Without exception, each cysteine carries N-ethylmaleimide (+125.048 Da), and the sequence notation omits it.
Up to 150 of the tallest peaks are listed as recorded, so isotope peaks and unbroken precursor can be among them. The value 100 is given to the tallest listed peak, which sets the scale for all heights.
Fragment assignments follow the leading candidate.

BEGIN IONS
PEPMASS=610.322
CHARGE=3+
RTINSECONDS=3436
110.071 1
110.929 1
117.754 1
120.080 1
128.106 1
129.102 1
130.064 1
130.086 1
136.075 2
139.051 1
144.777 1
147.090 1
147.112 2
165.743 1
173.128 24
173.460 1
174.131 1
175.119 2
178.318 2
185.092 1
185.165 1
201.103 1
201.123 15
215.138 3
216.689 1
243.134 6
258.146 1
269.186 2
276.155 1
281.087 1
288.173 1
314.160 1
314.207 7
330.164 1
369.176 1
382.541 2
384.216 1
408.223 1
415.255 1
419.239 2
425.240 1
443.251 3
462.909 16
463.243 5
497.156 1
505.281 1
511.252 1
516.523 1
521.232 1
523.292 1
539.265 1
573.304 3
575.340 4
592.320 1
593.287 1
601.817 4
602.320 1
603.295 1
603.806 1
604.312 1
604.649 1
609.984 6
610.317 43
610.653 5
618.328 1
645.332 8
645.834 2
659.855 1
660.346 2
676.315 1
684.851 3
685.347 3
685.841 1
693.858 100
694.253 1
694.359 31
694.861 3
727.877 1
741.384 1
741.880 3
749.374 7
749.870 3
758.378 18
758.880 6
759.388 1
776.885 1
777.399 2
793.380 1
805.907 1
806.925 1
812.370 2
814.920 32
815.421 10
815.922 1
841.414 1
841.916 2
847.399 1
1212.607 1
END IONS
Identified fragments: 693.858 y13(2+), 814.920 y15(2+), 694.359 y13(2+) 13C, 173.128 a2, 758.378 y14(2+), 201.123 b2, 815.421 y15(2+) 13C, 645.332 y12(2+), 314.207 b3, 749.374 y14-H2O(2+), 243.134 int. LE, 758.880 y14(2+) 13C, 601.817 y11(2+), 575.340 y4, 573.304 y10(2+), 685.347 y13-NH3(2+), 684.851 y13-H2O(2+), 694.861 y13(2+) 13C2, 443.251 b4, 215.138 int. LE-CO, 749.870 y14-H2O(2+) 13C, 777.399 y6, 175.119 y1, 645.834 y12(2+) 13C, 419.239 y3, 815.922 y15(2+) 13C2, 602.320 y11(2+) 13C, 120.080 immonium F, 847.399 y7-NH3, 174.131 a2 13C, 415.255 a4, 185.092 int. PS, 759.388 y14(2+) 13C2, 288.173 y4(2+), 425.240 b4-H2O
Peptide: SILEPSGPALSSDRPFR (0.99)
PTMs: none; Formula: C80H129N23O26; Intensity explained: 70%; Bond coverage: 10 of 16; Peptide ends: one end was not made by the enzyme; Residues the ladder does not order: S1-I2, P8-S11, S12-D13, P15-F16

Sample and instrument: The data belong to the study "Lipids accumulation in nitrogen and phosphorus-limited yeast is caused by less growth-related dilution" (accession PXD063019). Organisms in this study: Yarrowia lipolytica and Rhodotorula toruloides. Sample details: strain: IFO0880; material: cells; method: label-free data-dependent acquisition, Orbitrap Fusion Lumos. The digest was prepared with trypsin. Fragmentation by HCD.